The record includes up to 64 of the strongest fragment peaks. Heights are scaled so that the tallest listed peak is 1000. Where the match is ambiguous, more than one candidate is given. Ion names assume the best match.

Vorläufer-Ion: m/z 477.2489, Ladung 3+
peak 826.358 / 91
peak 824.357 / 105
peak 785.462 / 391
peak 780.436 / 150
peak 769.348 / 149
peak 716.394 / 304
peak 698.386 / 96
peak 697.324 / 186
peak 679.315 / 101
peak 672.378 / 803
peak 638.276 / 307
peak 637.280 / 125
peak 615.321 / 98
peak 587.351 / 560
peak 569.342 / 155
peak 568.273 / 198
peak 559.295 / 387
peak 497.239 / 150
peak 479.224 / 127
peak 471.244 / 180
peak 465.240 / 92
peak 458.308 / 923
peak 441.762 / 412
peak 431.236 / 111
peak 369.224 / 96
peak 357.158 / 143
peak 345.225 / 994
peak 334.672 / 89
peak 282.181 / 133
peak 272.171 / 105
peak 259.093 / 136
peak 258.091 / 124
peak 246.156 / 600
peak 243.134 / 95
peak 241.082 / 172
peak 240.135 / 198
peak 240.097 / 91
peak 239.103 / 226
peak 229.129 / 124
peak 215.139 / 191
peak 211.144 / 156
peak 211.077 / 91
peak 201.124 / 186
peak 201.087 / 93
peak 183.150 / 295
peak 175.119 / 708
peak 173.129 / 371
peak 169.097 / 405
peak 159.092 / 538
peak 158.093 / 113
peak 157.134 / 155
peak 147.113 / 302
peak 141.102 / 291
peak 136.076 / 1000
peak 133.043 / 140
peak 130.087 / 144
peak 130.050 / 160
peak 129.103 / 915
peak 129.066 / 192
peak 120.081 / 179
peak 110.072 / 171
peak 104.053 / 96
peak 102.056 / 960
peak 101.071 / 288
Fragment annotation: a1 101.071 | imm(E) 102.056 | y1-NH3 158.093 | y1 175.119 | a2 229.129 | b2-NH3 240.097 | y2 246.156 | y3 345.225 | y4 458.308 | prec-H2O^3 471.244 | b4-NH3 497.239 | b5-NH3 568.273 | y5-H2O 569.342 | y5 587.351 | y6-H2O 698.386 | y6 716.394 | b7-NH3 826.358
Candidates, best first:
1. QQKEAEEELVAR: 0.99
Elemental formula: C59H100N18O23 | Precursor mass error: +2.8 ppm | Intensity explained: 37% | Residues whose order the peaks leave open: Q1-E6

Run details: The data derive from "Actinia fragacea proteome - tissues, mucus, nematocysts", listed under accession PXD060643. The sample material stems from Actinia fragacea. Sample conditions: extract: SDT buffer protein extract, trypsin digest. Cleavage enzyme: trypsin. Peptides were fragmented with HCD and the spectra were recorded on Q Exactive HF.